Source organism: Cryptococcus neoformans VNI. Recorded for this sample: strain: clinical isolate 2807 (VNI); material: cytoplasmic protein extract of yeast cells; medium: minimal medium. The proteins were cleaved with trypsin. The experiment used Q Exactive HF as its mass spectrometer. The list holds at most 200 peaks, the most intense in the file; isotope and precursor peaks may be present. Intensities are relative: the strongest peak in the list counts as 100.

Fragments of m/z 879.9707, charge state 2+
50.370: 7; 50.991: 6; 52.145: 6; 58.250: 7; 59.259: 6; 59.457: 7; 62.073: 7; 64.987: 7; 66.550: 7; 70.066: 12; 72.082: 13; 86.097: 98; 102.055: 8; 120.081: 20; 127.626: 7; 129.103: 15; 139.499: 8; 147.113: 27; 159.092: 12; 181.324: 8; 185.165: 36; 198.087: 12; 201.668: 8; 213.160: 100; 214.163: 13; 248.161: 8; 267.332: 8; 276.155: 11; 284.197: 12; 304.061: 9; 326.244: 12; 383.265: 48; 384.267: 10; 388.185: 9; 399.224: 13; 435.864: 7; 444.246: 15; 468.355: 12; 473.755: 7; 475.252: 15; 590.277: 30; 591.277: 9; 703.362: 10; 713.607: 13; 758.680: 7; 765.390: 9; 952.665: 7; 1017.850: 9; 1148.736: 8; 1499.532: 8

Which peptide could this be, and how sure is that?
LVIGIDMSNILDQAEK, probability 0.99

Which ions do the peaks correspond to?
72.082 → V immonium
86.097 → L/I immonium
102.055 → E immonium
129.103 → y1-H2O
147.113 → y1
185.165 → a2
213.160 → b2
214.163 → b2 isotope
276.155 → y2
284.197 → internal IGI
326.244 → b3
383.265 → b4
384.267 → b4 isotope
399.224 → internal IGID
475.252 → y4
590.277 → y5
591.277 → y5 isotope
703.362 → y6

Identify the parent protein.
type I protein arginine methyltransferase (CNAG_03863, T2BQU2), residues 84 to 99.